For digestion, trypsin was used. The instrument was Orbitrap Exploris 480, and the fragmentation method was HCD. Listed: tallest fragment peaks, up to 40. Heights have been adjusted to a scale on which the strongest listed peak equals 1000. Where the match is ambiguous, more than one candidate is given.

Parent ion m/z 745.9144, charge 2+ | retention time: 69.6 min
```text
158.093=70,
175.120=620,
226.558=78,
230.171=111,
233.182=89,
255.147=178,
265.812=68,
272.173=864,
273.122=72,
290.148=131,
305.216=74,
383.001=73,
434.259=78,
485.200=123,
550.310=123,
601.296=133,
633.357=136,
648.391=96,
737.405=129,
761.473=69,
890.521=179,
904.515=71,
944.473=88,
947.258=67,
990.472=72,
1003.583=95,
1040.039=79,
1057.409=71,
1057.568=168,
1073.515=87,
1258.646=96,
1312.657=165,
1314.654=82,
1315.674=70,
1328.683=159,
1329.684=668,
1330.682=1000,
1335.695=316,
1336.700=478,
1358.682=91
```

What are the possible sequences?
(tmtpro)-EQAISAVSEPR
ID confidence: 99%

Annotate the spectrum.
y(1)-NH3 158.093
y(1) 175.120
y(2)-NH3 255.147
y(2) 272.173
intact tag 305.216
b(1) 434.259
b(3) 633.357
precursor-NH3++ 737.405
b(6) 904.515
b(7) 1003.583
y(10) 1057.568

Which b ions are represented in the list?
b1, b3, b6 and b7.

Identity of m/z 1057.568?
The peak at m/z 1057.568 is y(10): the last 10 residues (QAISAVSEPR), charge 1+.

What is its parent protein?
Tyrosine-protein phosphatase non-receptor type 21 (Ptpn21, Q62136), residues 724 to 734.

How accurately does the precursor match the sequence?
The error is +5.5 ppm, given a calculated m/z of 745.9103.